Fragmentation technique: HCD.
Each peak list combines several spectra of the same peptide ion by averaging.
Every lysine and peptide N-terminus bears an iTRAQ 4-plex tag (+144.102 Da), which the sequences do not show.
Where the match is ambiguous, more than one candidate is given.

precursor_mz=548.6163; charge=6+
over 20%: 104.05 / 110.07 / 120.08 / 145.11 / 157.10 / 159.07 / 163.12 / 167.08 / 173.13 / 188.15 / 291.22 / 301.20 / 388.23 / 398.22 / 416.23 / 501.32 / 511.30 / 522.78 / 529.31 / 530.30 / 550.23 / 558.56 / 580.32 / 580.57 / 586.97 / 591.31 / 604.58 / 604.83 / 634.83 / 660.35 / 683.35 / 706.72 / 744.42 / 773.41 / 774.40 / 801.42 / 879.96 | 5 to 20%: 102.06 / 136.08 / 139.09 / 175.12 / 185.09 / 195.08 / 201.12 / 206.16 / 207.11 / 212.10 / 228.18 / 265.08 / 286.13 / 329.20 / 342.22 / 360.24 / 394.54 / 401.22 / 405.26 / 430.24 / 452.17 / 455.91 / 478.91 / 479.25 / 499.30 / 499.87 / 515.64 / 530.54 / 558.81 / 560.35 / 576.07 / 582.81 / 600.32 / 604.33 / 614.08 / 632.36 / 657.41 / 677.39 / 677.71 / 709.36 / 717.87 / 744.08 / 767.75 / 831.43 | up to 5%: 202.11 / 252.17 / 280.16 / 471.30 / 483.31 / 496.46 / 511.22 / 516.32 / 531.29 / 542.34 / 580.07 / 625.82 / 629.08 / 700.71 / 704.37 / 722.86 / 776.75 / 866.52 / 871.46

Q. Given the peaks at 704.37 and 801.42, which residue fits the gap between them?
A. The match is proline (P): gap 97.05, residue mass 97.05.

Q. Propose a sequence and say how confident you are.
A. {"PSSLMNPSISKPNIS[Phospho]PSHSRPPGGSDK": 0.95}

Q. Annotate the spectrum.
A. 291.22 [y1 +K], 704.37 [y6], 801.42 [y7 +P], 401.22 [y7++], 522.78 [y9++ +SR], 591.31 [y10++ +H], 394.54 [y10+++], 634.83 [y11++ +S], 683.35 [y12++ +P], 455.91 [y12+++], 416.23 [b3 +PSS], 529.31 [b4 +L], 660.35 [b5 +M], 774.40 [b6 +N], 871.46 [b7 +P], 625.82 [y11-H2O++], 717.87 [y13-H3PO4++], 831.43 [y15-H3PO4++], 879.96 [y16-H3PO4++], 398.22 [b3-H2O], 511.30 [b4-H2O], 301.20 [a2], 388.23 [a3], 501.32 [a4], 632.36 [a5], 157.10 [int PS-CO], 167.08 [int PS-H2O], 173.13 [int SL-CO], 185.09 [int PS], 201.12 [int SL], 212.10 [int NP], 342.22 [int SK-H2O], 360.24 [int SK], 511.22 [int PPGGSD], 560.35 [int SISK], 657.41 [int PSISK], 104.05 [imm. M], 110.07 [imm. H], 145.11 [tag ion]

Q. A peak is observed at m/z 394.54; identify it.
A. You are looking at y10+++ at m/z 394.54, which corresponds to the last 10 residues (HSRPPGGSDK), charge 3+.

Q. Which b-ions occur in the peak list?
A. b3, b4, b5, b6 and b7.

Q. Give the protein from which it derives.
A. Mediator of RNA polymerase II transcription subunit 1 (Med1, Q925J9), residues 1180 to 1206.